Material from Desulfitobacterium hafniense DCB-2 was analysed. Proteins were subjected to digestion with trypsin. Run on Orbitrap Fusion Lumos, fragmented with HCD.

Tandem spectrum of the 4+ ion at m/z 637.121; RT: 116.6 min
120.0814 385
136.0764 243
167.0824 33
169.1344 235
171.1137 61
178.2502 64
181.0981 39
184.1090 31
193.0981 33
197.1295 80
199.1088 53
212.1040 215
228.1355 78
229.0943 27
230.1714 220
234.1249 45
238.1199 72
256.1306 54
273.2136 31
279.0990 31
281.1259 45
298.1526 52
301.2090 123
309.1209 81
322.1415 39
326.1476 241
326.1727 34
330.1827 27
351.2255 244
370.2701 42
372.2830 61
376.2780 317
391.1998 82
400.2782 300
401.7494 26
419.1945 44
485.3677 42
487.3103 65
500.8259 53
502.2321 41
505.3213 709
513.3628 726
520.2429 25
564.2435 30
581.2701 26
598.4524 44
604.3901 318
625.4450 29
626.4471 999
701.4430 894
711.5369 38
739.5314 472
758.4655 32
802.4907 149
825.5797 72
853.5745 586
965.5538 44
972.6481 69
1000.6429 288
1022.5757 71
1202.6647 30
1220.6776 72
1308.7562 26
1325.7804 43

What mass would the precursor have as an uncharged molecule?
The m/z less the proton mass (1.00728), all multiplied by 4, is 2544.455 Da.

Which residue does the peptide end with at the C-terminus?
K = lysine.

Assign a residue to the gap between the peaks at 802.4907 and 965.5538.
A residue mass of 163.0633, that of tyrosine (Y), matches the observed gap of 163.0631.

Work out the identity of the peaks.
ion	m/z
y(1)+	376.28
y(2)+	505.32
y(3)+	604.39
y(4)+	701.44
y(4)++	351.23
y(5)+	802.49
y(5)++	401.75
y(6)+	965.55
y(7)+	1022.58
y(9)+	1220.68
b(1)+	301.21
b(2)+	400.28
b(3)+	513.36
b(4)+	626.45
b(5)+	739.53
b(6)+	853.57
b(7)+	1000.64
b(10)+	1325.78
y(2)-H2O+	487.31
y(9)-H2O+	1202.66
b(10)-NH3+	1308.76
a(1)+	273.21
a(2)+	372.28
a(3)+	485.37
a(4)+	598.45
a(5)+	711.54
a(6)+	825.58
a(7)+	972.65
PV-CO internal	169.13
PT-CO internal	171.11
PT-H2O internal	181.10
PN-CO internal	184.11
PV internal	197.13
PT internal	199.11
PN internal	212.10
LN internal	228.14
NN internal	229.09
PTG-H2O internal	238.12
PTG internal	256.13
TGY internal	322.14
PNN internal	326.15
PVE internal	326.17
PTGY internal	419.19
PTGYT internal	520.24
PNNPTG internal	581.27
F immonium	120.08
Y immonium	136.08
intact tag	230.17

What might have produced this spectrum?
[TMT6plex]-AVLLLNFPNNPTGYTPVEK[TMT6plex]
Probability correct: 99%
Also possible: none found

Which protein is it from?
Aminotransferase class I and II (Dhaf_2948, B8FYP8), residues 192 to 210.